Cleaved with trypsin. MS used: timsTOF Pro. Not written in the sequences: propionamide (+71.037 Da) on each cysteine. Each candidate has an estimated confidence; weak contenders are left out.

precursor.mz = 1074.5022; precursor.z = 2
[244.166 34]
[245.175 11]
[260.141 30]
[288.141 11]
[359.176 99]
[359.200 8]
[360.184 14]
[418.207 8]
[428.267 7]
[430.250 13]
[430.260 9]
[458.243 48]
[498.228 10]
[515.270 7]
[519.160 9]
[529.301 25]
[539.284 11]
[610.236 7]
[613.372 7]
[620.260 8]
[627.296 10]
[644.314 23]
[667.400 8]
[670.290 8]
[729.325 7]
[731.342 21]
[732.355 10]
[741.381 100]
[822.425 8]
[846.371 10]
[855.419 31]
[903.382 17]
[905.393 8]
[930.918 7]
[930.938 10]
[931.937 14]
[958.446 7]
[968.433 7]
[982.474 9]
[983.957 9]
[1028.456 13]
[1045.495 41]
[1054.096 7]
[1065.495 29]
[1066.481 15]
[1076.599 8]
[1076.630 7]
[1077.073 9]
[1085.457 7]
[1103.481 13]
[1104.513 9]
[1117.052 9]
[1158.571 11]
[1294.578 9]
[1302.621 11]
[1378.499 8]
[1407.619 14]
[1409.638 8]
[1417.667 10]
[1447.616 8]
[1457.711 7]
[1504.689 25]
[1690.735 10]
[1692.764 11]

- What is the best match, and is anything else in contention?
  CIAVGESDGSIW(kyn)NPDGIDPK, probability 90%

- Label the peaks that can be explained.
  - y2, 244.166
- y5, 529.301
- y7, 741.381
- y8, 855.419
- y9, 1045.495
- y10, 1158.571
- y12, 1302.621
- y13, 1417.667
- y16, 1690.735
- y18(2+), 930.938
- b2, 288.141
- b3, 359.176
- b4, 458.243
- b5, 515.270
- b6, 644.314
- b7, 731.342
- b8, 846.371
- b9, 903.382
- b13, 1407.619
- b14, 1504.689
- y6-NH3, 627.296
- y9-NH3, 1028.456
- a2, 260.141
- a4, 430.250
- precursor-H2O(2+), 1065.495
- int(IW(kyn)N), 418.207

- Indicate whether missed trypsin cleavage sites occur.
  The peptide contains none.